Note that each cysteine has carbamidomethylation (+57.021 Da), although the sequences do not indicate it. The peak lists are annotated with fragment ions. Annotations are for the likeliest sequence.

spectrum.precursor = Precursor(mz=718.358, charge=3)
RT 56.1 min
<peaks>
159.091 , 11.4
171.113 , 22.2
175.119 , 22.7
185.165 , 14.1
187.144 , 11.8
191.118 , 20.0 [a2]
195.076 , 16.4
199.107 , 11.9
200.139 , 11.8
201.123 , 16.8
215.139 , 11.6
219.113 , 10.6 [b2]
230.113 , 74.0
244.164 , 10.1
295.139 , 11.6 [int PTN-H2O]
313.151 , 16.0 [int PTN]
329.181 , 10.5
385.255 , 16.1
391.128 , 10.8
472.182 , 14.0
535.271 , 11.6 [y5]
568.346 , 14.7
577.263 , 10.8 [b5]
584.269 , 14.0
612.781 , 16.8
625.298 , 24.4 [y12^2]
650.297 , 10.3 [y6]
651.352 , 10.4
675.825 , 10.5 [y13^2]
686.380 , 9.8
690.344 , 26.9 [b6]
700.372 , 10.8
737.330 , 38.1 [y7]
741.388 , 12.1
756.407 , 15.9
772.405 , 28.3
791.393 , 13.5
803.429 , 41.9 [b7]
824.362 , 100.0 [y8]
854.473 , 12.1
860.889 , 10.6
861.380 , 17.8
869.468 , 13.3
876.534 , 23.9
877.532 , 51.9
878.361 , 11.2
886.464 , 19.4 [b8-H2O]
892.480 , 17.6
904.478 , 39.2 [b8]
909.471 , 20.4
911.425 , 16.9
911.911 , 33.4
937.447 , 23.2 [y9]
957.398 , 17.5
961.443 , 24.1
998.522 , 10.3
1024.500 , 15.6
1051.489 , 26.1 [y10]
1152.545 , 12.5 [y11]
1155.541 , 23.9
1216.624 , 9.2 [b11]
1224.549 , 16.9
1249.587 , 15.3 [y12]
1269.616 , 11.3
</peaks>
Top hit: AFDKDLITPTNLSSDEASTK [very strong, 99%]
Molecular formula: C92H149N23O36; Matched intensity: 38%; Measured neutral mass: 2152.052 Da; Order not shown by the fragments: A1-F2, D3-D5, E16-K20
Further peaks fit a co-eluting peptide: TQVTCEYIMDHGACVPIR, 3+, precursor 717.33. Ions: 175.12 [y1] | 230.11 [b2] | 329.18 [b3] | 385.26 [y3] | 909.47 [y8] | 1024.50 [y9] | 1155.54 [y10]

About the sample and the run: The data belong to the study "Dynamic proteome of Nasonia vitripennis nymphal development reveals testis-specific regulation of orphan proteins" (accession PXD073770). The sample was sourced from Nasonia vitripennis. Proteins were proteolysed with trypsin. Spectra were acquired on Q Exactive HF.